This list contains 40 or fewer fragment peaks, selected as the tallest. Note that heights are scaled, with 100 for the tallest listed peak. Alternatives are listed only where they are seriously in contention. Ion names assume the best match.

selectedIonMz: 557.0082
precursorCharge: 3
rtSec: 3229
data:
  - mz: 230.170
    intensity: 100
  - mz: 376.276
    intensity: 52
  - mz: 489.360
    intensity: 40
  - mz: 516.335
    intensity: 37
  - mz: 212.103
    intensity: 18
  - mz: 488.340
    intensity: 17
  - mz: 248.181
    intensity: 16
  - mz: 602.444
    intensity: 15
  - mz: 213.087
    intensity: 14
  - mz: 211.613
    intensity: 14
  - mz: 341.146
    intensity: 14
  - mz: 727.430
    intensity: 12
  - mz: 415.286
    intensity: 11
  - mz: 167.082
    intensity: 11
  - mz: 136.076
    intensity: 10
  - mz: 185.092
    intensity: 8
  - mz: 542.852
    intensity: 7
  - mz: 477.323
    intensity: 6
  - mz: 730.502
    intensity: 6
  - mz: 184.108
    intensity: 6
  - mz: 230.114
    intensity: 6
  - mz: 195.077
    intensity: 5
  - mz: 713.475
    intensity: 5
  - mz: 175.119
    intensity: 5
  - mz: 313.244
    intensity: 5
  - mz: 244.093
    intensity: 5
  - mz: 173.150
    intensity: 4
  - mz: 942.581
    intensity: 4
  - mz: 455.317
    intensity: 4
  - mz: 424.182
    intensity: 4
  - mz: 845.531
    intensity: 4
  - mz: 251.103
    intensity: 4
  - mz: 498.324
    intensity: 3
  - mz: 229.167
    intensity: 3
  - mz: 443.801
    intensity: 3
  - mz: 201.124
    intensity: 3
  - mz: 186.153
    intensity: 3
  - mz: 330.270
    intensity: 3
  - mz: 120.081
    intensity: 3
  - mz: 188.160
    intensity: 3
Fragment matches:
376.276 → y1 +K[TMT6plex]
489.360 → y2 +L
602.444 → y3 +L
730.502 → y4 +Q
845.531 → y5 +D
942.581 → y6 +P
516.335 → b3 +TGK[TMT6plex]
727.430 → b5 +PN
713.475 → y4-17
498.324 → b3-18
488.340 → a3
341.146 → PDQ internal
424.182 → PNPD internal
230.170 → cleaved tag
Proposed peptide: TGK[TMT6plex]PNPDQLLK[TMT6plex]
P(correct): 99%
Modified residues: a TMT 6/10/11-plex tag on K3 and a TMT 6/10/11-plex tag on K11
Error: +3.1 ppm
Intensity explained: 63%
Backbone bonds with an ion: 7 of 10
Protein: 3-hydroxyanthranilate 3,4-dioxygenase (Haao, Q78JT3)
Position in protein: 156-166
Order not shown by the fragments: T1-K3, P4-N5

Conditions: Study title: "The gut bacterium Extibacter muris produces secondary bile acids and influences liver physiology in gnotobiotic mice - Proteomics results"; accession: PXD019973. Sample: Mus musculus. The protease here was trypsin. Spectra were acquired on Q Exactive HF.